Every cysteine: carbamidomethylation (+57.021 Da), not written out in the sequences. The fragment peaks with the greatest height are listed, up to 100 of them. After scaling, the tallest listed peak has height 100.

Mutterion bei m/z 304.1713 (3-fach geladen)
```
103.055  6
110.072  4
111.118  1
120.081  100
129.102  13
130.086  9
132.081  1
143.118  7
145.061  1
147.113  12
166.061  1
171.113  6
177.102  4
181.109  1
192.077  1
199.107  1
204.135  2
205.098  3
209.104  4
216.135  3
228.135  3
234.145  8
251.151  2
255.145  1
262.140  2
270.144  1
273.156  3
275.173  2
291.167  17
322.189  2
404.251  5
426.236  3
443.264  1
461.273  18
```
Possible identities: {"LAHLVDDK": "strong"}
Modified residues: none; Chemical formula: C40H67N11O13; Theoretical neutral mass: 909.4920 Da; Precursor mass error: +0.1 ppm; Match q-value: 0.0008
Assigned peaks: 110.072: imm(H); 129.102: y1-H2O; 130.086: y1-NH3; 147.113: y1; 262.140: y2; 322.189: b3

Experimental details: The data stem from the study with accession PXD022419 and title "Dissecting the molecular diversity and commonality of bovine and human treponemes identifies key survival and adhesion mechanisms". The sample: organism: Treponema pedis; material: cell pellet. The protein sample was treated with trypsin for digestion. The instrument in this experiment was Q Exactive.